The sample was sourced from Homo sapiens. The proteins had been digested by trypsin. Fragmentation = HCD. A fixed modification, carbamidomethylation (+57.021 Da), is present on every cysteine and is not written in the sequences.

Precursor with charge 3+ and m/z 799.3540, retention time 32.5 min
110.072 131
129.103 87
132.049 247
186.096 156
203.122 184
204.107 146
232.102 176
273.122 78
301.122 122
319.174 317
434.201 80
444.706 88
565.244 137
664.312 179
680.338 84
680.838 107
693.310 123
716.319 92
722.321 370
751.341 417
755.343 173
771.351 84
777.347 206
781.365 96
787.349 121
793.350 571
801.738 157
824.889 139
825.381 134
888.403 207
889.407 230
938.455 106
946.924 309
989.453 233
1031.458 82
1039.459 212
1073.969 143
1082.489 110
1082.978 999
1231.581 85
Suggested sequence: MVSGQDESSDKEITHSVMDSGR with an M+1 precursor [0.90]
Chemical formula: C94H155N29O40S2; Species: Homo sapiens; Order not fixed by the main ion series: G4-Q5, S9-D10, E12-I13, S20-R22
Fragment annotation: 110.072 (imm(H)), 203.122 (a2), 273.122 (int. SGQ), 319.174 (y3), 434.201 (y4), 444.706 (y8++), 565.244 (y5), 664.312 (y6), 680.338 (y12++), 680.838 (y12++ isotope), 693.310 (y19+++), 722.321 (y20+++), 751.341 (y7), 755.343 (y21+++), 781.365 (y14++), 793.350 (parent-NH3+++), 824.889 (y15++), 888.403 (y8), 889.407 (y16++), 946.924 (y17++), 989.453 (y9), 1039.459 (y19++), 1082.978 (y20++), 1231.581 (y11)